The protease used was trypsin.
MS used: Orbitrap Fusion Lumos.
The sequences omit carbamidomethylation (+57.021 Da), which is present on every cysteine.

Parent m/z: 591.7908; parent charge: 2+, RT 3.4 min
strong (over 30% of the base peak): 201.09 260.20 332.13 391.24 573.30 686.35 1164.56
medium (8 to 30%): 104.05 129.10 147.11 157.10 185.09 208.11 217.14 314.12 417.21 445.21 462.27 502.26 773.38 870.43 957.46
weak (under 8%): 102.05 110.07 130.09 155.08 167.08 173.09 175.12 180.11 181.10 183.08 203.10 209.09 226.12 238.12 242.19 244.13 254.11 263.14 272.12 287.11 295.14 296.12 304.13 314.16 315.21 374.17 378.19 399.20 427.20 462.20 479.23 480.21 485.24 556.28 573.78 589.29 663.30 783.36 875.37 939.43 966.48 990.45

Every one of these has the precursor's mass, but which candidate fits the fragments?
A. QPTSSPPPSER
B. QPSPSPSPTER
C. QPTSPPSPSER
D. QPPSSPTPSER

B, which is QPSPSPSPTER. Matched b and y ions per candidate: 4 for A, 9 for B, 4 for C and 7 for D.

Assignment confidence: almost certain
Assigned peaks: 686.35 is y6, 957.46 is y9, 870.43 is y8, 208.11 is b2-H2O, 773.38 is y7, 502.26 is y4, 175.12 is y1, 589.29 is y5, 209.09 is b2-NH3, 480.21 is b5-NH3, 295.14 is b3-H2O, 254.11 is internal SPS-H2O, 479.23 is y9^2, 427.20 is y8-NH3^2, 272.12 is internal SPS, 990.45 is b10-H2O, 226.12 is b2, 378.19 is y7-H2O^2, 663.30 is b7-H2O, 102.05 is Imm-E, 296.12 is b3-NH3, 485.24 is y4-NH3